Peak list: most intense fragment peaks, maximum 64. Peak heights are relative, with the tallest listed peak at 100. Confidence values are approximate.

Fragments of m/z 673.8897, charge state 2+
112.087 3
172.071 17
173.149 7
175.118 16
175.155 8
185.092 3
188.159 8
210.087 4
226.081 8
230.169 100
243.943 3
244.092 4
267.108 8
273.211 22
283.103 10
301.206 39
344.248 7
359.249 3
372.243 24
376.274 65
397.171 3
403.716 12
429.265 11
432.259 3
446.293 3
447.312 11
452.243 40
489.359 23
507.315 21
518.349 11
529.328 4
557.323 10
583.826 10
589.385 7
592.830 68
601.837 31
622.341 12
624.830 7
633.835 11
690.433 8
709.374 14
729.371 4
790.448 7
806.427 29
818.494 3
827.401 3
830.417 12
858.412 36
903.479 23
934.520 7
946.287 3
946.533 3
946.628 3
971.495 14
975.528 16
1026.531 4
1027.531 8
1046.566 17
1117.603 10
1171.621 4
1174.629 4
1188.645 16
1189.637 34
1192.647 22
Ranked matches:
* (tmt)-AAGQDGEIK(tmt) | almost certain, 99%
Formula: C52[13C]8H101N13[15N]2O19
Monoisotopic mass: 1345.7607 Da
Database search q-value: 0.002
Source protein: Calpain catalytic domain-containing protein (CHLRE_10g448850v5, A0A2K3DB06)
Protein's organism: Chlamydomonas reinhardtii
Residues the ladder does not order: D5-G6
Peak annotations: 230.169 (whole tag), 273.211 (a1), 301.206 (b1), 344.248 (a2), 359.249 (y1-NH3), 372.243 (b2), 376.274 (y1), 429.265 (b3), 489.359 (y2), 529.328 (a4), 557.323 (b4), 729.371 (b6), 790.448 (y5), 830.417 (a7), 858.412 (b7), 971.495 (b8), 975.528 (y7), 1046.566 (y8)

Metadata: The material is from Chlamydomonas reinhardtii. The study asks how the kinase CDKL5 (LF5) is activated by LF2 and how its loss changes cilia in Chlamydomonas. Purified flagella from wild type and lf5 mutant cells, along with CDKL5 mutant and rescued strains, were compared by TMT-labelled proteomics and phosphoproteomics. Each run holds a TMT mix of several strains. Conditions of this sample: method: TMT 6-plex, Q Exactive Plus. Peptides were produced with trypsin as the protease. The peptide ions were fragmented by HCD.